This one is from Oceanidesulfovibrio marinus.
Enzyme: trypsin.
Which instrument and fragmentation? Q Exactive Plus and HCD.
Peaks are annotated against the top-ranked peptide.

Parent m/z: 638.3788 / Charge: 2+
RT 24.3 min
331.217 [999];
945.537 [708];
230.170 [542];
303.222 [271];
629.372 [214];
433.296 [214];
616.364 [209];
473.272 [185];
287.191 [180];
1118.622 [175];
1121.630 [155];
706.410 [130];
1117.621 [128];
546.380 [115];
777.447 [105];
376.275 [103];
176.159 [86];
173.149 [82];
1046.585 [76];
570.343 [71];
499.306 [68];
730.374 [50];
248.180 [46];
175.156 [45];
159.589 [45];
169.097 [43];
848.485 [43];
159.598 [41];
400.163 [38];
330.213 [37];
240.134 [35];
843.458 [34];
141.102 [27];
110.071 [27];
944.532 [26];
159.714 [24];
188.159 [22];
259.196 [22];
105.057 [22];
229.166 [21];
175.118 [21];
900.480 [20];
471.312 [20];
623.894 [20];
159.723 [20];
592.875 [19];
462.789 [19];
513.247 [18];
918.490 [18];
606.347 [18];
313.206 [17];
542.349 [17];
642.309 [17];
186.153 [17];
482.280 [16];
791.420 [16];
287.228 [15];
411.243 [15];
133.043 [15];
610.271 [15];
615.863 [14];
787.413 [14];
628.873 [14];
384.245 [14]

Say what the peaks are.
331.217 (b1), 945.537 (y7), 230.170 (tag ion), 303.222 (a1), 629.372 (precursor-H2O²⁺), 433.296 (y2), 473.272 (y7²⁺), 706.410 (y4), 546.380 (y3), 777.447 (y5), 376.275 (y1), 570.343 (b4), 499.306 (b3), 730.374 (b5), 169.097 (internal-PA), 848.485 (y6), 400.163 (internal-PAAC[Carbamidomethyl]), 240.134 (internal-PAA), 843.458 (b6), 141.102 (internal-PA-CO), 900.480 (b7), 471.312 (a3), 513.247 (internal-PAAC[Carbamidomethyl]L), 542.349 (a4), 133.043 (imm(C(cam)))

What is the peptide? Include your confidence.
[TMT6plex]-TPAAC[Carbamidomethyl]LGK[TMT6plex] (prob. 0.99)

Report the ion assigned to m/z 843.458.
You are looking at b6 at m/z 843.458, which corresponds to the first 6 residues (TPAACL), charge 1+.

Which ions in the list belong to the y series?
y1, y2, y3, y4, y5, y6 and y7.

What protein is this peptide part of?
Dissimilatory-type sulfite reductase subunit alpha (dsrA, A0A6P1ZMT0), residues 173 to 180.